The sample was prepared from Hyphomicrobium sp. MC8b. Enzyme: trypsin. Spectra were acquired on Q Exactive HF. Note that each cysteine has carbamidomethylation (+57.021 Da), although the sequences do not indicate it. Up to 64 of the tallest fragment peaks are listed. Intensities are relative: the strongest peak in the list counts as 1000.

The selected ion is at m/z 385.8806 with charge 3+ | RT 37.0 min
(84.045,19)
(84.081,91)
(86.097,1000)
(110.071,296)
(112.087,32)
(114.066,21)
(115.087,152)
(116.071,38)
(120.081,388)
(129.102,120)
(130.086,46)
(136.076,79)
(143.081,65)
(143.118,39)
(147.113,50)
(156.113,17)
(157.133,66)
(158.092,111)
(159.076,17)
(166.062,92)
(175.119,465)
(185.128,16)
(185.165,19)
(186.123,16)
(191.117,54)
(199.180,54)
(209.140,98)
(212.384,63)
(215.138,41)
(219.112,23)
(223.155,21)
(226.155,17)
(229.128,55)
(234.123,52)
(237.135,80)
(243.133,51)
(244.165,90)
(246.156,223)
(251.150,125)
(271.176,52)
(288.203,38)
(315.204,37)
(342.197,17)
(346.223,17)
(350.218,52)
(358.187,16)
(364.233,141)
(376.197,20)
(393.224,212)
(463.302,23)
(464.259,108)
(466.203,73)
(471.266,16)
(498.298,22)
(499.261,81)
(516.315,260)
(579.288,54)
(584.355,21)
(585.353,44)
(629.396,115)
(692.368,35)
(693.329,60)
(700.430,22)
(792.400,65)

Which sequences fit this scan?
ILHVNDAFAR
Conf.: 0.95
Lower-ranked matches: none

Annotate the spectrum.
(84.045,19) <n/a>
(84.081,91) <n/a>
(86.097,1000) <immonium L/I>
(110.071,296) <immonium H>
(112.087,32) <immonium R-NH3>
(114.066,21) <n/a>
(115.087,152) <n/a>
(116.071,38) <n/a>
(120.081,388) <immonium F>
(129.102,120) <n/a>
(130.086,46) <n/a>
(136.076,79) <n/a>
(143.081,65) <n/a>
(143.118,39) <n/a>
(147.113,50) <n/a>
(156.113,17) <n/a>
(157.133,66) <n/a>
(158.092,111) <y_1-NH3>
(159.076,17) <n/a>
(166.062,92) <n/a>
(175.119,465) <y_1>
(185.128,16) <n/a>
(185.165,19) <n/a>
(186.123,16) <n/a>
(191.117,54) <int(AF-CO)>
(199.180,54) <a_2>
(209.140,98) <int(HV-CO)>
(212.384,63) <n/a>
(215.138,41) <n/a>
(219.112,23) <int(AF)>
(223.155,21) <int(LH-CO)>
(226.155,17) <n/a>
(229.128,55) <y_2-NH3>
(234.123,52) <n/a>
(237.135,80) <int(HV)>
(243.133,51) <n/a>
(244.165,90) <n/a>
(246.156,223) <y_2>
(251.150,125) <int(LH)>
(271.176,52) <n/a>
(288.203,38) <n/a>
(315.204,37) <n/a>
(342.197,17) <n/a>
(346.223,17) <b_3-H2O>
(350.218,52) <int(LHV)>
(358.187,16) <n/a>
(364.233,141) <b_3>
(376.197,20) <y_3-NH3>
(393.224,212) <y_3>
(463.302,23) <b_4>
(464.259,108) <y_4>
(466.203,73) <int(HVND)>
(471.266,16) <n/a>
(498.298,22) <n/a>
(499.261,81) <n/a>
(516.315,260) <n/a>
(579.288,54) <y_5>
(584.355,21) <n/a>
(585.353,44) <n/a>
(629.396,115) <n/a>
(692.368,35) <b_6>
(693.329,60) <y_6>
(700.430,22) <n/a>
(792.400,65) <y_7>

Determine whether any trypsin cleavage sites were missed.
Missed sites: 0.

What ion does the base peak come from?
The identity of the m/z 86.097 peak is immonium L/I: the immonium ion of leucine or isoleucine.

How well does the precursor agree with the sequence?
Against the calculated m/z of 385.8805, the error is +0.3 ppm.